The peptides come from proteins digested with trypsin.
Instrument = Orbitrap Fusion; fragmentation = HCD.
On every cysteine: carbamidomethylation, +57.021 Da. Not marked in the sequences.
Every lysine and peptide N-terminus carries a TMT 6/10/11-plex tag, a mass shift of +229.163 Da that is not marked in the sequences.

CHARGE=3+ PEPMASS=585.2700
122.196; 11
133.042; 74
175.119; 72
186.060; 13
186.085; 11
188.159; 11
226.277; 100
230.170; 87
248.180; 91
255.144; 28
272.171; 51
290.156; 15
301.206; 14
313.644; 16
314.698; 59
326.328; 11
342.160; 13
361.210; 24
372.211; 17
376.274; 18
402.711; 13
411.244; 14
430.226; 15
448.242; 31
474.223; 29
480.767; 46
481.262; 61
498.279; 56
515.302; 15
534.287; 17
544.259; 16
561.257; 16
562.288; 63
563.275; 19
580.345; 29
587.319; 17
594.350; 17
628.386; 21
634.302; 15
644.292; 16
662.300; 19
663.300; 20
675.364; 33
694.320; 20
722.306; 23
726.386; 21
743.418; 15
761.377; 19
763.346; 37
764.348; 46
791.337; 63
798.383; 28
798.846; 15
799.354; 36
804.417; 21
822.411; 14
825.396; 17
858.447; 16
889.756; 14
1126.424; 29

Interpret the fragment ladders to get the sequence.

The precursor m/z of 585.2700 at charge 3+ translates to a neutral mass of 1752.788 Da.

y-ion ladder, read starting at the C-terminus, from H2O plus a proton (19.018):
y1 175.119: +156.101 = R
y2 272.171: +97.052 = P
y4 515.302: +243.131 = a gap that could be R + S
y5 628.386: +113.084 = L/I
y6 743.418: +115.032 = D
Subtracting the last y ion from MH+: 1010.38 = an unread stretch

Reading from the N-terminal end, the b series starts at a proton (1.007):
b1 361.210: +360.203 = M with the terminal +229.16
b2 448.242: +87.032 = S
b3 562.288: +114.046 = N
b4 722.306: +160.018 = C(+57.02)
b 1126.424: +404.118 = an unread stretch

Joining the ladders at b 722.306 and y 743.418: 289.08 = a gap that could be C(+57.02) + E

Together the steps give MSNC[289.08 Da]DL[243.131 Da]PR, with each open stretch written as its mass. Mass does not tell L from I, so L stands for either.

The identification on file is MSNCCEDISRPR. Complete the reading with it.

C(cam)E weighs 289.073, for the gap of 289.08.
SR weighs 243.133, for the gap of 243.131.
Calculated mass 1752.791 Da; observed 1752.788 Da.

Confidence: secure, 99%
Identified fragments: 175.119 -> y1 +R, 272.171 -> y2 +P, 515.302 -> y4 +SR, 628.386 -> y5 +I, 314.698 -> y5++, 743.418 -> y6 +D, 372.211 -> y6++, 361.210 -> b1 +M, 448.242 -> b2 +S, 562.288 -> b3 +N, 722.306 -> b4 +C, 1126.424 -> b7 +CED, 255.144 -> y2-NH3, 411.244 -> y3-NH3, 498.279 -> y4-NH3, 726.386 -> y6-NH3, 430.226 -> b2-H2O, 534.287 -> a3, 694.320 -> a4, 133.042 -> imm. C(cam), 230.170 -> intact tag